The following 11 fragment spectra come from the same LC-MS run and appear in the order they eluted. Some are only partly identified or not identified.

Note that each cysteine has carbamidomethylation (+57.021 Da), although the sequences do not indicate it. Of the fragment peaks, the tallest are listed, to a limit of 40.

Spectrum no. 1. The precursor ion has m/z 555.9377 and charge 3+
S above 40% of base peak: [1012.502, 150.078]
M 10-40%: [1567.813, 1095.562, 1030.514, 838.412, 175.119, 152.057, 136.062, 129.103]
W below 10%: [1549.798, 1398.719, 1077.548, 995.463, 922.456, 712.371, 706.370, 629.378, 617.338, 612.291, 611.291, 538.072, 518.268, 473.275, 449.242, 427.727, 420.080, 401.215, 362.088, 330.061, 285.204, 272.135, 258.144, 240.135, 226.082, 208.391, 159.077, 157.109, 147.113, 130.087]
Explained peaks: none made
Ranked matches: no peptide assigned
Precursor neutral mass: 1664.791 Da

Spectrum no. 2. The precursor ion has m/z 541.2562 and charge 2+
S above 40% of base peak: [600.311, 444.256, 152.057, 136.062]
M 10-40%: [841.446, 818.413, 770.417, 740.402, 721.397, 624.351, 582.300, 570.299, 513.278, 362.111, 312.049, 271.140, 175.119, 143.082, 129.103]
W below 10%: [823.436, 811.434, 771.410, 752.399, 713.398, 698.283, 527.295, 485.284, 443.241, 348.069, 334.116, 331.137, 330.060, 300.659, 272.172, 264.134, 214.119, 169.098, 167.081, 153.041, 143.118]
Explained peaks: 143.082 [b_2], 175.119 [y_1], 214.119 [b_3], 271.140 [b_4], 300.659 [y_6-H3PO4++], 444.256 [y_4], 513.278 [y_5-H3PO4], 600.311 [y_6-H3PO4], 698.283 [y_6], 713.398 [y_7-H3PO4], 770.417 [y_8-H3PO4], 841.446 [y_9-H3PO4]
Ranked matches:
1. AAAGISS(ph)PATR | 0.98
Monoisotopic mass: 1080.4965 Da; Organism: Mus musculus; Precursor neutral mass: 1080.498 Da

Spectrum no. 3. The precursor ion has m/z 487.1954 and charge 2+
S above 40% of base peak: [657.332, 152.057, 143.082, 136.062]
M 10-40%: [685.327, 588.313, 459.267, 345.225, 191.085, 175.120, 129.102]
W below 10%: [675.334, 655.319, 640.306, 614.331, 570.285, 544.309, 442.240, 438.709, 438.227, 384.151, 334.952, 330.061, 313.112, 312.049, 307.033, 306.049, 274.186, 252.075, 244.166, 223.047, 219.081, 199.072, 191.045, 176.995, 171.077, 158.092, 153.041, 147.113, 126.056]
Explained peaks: 158.092 [y_1-NH3], 175.120 [y_1], 191.085 [a_2], 219.081 [b_2], 274.186 [y_2], 345.225 [y_3], 442.240 [y_4-NH3], 459.267 [y_4], 588.313 [y_5], 657.332 [y_6-H3PO4]
Ranked matches:
1. SMS(ph)ENAVR | 0.95
Monoisotopic mass: 972.3736 Da; Organism: Mus musculus; Precursor neutral mass: 972.376 Da

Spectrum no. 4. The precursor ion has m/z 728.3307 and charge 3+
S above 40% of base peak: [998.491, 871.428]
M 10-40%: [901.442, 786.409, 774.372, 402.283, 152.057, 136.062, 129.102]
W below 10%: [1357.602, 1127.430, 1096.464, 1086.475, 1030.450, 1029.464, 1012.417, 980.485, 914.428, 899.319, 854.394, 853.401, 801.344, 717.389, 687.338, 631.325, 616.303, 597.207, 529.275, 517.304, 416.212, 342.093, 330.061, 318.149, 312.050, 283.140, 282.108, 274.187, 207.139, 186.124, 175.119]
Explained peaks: 175.119 [y_1], 186.124 [internal GK], 529.275 [y_4], 616.303 [y_5], 687.338 [y_6], 774.372 [y_7], 801.344 [b_8-H3PO4], 853.401 [y_8-H2O], 854.394 [y_8-NH3], 871.428 [y_8], 899.319 [b_8], 914.428 [b_9-H3PO4], 1012.417 [b_9], 1029.464 [b_10-H3PO4], 1086.475 [b_11-H3PO4], 1127.430 [b_10]
Ranked matches:
1. S(ph)RSGSSQELDGKPSASPQER | 0.35
2. SRSGS(ph)SQELDGKPSASPQER | 0.25
3. SRSGSS(ph)QELDGKPSASPQER | 0.20
4. SRS(ph)GSSQELDGKPSASPQER | 0.20
Same sequence; the site is what is uncertain.
Organism: Mus musculus; Precursor neutral mass: 2181.970 Da

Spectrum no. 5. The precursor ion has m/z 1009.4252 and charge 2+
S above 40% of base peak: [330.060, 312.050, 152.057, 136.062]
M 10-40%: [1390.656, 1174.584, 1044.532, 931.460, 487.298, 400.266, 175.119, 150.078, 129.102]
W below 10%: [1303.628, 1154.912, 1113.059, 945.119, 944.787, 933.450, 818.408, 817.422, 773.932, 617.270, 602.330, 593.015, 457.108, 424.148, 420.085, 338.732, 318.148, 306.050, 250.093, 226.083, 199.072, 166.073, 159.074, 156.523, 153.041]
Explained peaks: 159.074 [b_2], 175.119 [y_1], 400.266 [y_3], 487.298 [y_4], 602.330 [y_5], 817.422 [y_7], 931.460 [y_8], 1044.532 [y_9]
Ranked matches:
1. SASS(ph)DTSEELNSQDSPKR | 0.20
2. S(ph)ASSDTSEELNSQDSPKR | 0.20
3. SASSDTS(ph)EELNSQDSPKR | 0.20
4. SAS(ph)SDTSEELNSQDSPKR | 0.15
Same sequence; the site is what is uncertain.
Precursor neutral mass: 2016.836 Da

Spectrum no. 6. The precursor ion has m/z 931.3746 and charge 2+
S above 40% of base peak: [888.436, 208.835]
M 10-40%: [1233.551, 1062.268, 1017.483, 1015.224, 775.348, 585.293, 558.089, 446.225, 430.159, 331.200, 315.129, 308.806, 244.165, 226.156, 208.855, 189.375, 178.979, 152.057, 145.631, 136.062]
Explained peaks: 226.156 [y_2-H2O], 244.165 [y_2], 315.129 [b_4-H3PO4], 331.200 [y_3], 430.159 [b_5-H3PO4], 446.225 [y_4], 775.348 [y_7], 888.436 [y_8], 1017.483 [y_9], 1233.551 [y_11]
Ranked matches:
1. SASS(ph)DTSEELNSQDSPK | 0.50
2. SAS(ph)SDTSEELNSQDSPK | 0.30
3. S(ph)ASSDTSEELNSQDSPK | 0.10
Same sequence; the site is what is uncertain.
Organism: Mus musculus; Precursor neutral mass: 1860.735 Da

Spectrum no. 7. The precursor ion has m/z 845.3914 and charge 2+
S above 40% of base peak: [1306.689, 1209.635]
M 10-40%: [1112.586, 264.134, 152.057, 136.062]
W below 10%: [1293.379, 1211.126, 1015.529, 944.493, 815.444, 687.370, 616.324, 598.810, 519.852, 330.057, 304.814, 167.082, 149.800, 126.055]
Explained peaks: 616.324 [y_5], 815.444 [y_7], 944.493 [y_8], 1015.529 [y_9], 1112.586 [y_10], 1209.635 [y_11], 1306.689 [y_12]
Ranked matches:
1. ESS(ph)PPPAEKAPMVNR | 0.65
2. ES(ph)SPPPAEKAPMVNR | 0.30
Same sequence; the site is what is uncertain.
Organism: Mus musculus; Precursor neutral mass: 1688.768 Da

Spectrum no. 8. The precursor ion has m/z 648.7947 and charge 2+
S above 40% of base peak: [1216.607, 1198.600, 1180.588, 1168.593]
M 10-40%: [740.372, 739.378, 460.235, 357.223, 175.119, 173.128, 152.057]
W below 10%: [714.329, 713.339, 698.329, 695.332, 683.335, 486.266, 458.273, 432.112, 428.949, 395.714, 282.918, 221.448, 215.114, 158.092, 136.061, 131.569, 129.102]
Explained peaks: 158.092 [y_1-NH3], 173.128 [a_2], 175.119 [y_1], 215.114 [y_2-NH3], 357.223 [b_3], 458.273 [a_4], 460.235 [y_4], 486.266 [b_4], 713.339 [y_7-H3PO4], 739.378 [b_7-H3PO4]
Ranked matches:
1. SLREPSS(ph)PMGR | 0.80
2. SLREPS(ph)SPMGR | 0.10
Same sequence; the site is what is uncertain.
Organism: Mus musculus; Precursor neutral mass: 1295.575 Da

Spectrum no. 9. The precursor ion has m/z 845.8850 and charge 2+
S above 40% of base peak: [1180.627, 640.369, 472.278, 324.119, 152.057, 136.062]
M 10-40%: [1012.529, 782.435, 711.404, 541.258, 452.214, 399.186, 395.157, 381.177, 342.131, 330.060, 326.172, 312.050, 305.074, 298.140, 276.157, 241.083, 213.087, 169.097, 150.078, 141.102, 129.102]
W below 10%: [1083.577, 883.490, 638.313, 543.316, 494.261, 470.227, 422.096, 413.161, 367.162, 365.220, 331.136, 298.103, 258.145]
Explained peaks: 129.102 [y_1-H2O], 141.102 [internal AP-CO], 169.097 [internal AP], 241.083 [b_2-H3PO4], 258.145 [y_2-H2O], 276.157 [y_2], 298.140 [internal PAE], 326.172 [internal PVE], 342.131 [b_3-H3PO4], 365.220 [internal PAPV], 399.186 [internal ETAP], 422.096 [b_3-H2O], 470.227 [internal PAETA], 472.278 [y_4], 494.261 [internal PAPVE], 543.316 [y_5], 640.369 [y_6], 711.404 [y_7], 782.435 [y_8], 883.490 [y_9], 1012.529 [y_10], 1083.577 [y_11], 1180.627 [y_12]
Ranked matches:
1. (ac)-S(ph)ETAPAETAAPAPVEK | 0.95
2. (ac)-SET(ph)APAETAAPAPVEK | 0.05
Same sequence; the site is what is uncertain.
Monoisotopic mass: 1689.7499 Da; Precursor neutral mass: 1689.755 Da

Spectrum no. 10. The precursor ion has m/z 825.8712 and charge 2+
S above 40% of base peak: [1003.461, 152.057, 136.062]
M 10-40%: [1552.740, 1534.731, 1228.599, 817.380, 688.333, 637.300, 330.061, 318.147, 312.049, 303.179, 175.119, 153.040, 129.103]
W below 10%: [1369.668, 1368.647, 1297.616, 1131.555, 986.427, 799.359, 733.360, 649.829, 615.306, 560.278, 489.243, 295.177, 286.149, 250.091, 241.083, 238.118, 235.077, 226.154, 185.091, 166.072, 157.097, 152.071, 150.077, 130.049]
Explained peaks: 157.097 [a_2], 175.119 [y_1], 185.091 [b_2], 238.118 [b_3-H2O], 286.149 [y_2-NH3], 303.179 [y_2], 489.243 [y_4], 560.278 [y_5], 688.333 [y_6], 733.360 [y_13-H3PO4++], 799.359 [y_7-H2O], 817.380 [y_7], 986.427 [y_8-NH3], 1003.461 [y_8], 1131.555 [y_9], 1228.599 [y_10], 1297.616 [y_11-H3PO4]
Ranked matches:
1. SPAS(ph)PKWEQAGEQR | 0.95
Monoisotopic mass: 1649.7199 Da; Organism: Mus musculus; Precursor neutral mass: 1649.728 Da

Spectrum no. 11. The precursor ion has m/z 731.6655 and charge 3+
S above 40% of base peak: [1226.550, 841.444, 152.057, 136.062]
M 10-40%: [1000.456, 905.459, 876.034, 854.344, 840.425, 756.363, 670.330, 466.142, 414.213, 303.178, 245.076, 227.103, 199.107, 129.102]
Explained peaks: 199.107 [internal PE-CO], 227.103 [internal PE], 303.178 [y_2], 414.213 [b_4-H3PO4], 670.330 [y_5], 756.363 [b_7-H3PO4], 840.425 [y_7], 854.344 [b_7], 1000.456 [y_8], 1226.550 [y_10]
Ranked matches:
1. STRS(ph)VENLPECGITHEQR | 0.50
2. S(ph)TRSVENLPECGITHEQR | 0.20
3. ST(ph)RSVENLPECGITHEQR | 0.20
Same sequence; the site is what is uncertain.
Organism: Mus musculus; Precursor neutral mass: 2191.975 Da

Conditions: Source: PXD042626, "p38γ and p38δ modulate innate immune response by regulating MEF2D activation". The sample was prepared from Mus musculus. The study asks which substrates the alternative p38 kinases p38γ and p38δ phosphorylate in LPS-stimulated macrophages, using mice expressing kinase-inactive p38γ and lacking p38δ (KIKO), double knockout mice and wild type. Peritoneal macrophages, unstimulated or LPS-stimulated, were compared by phosphoproteomics in triplicate. The sample was digested using trypsin. Data acquired on Q Exactive HF.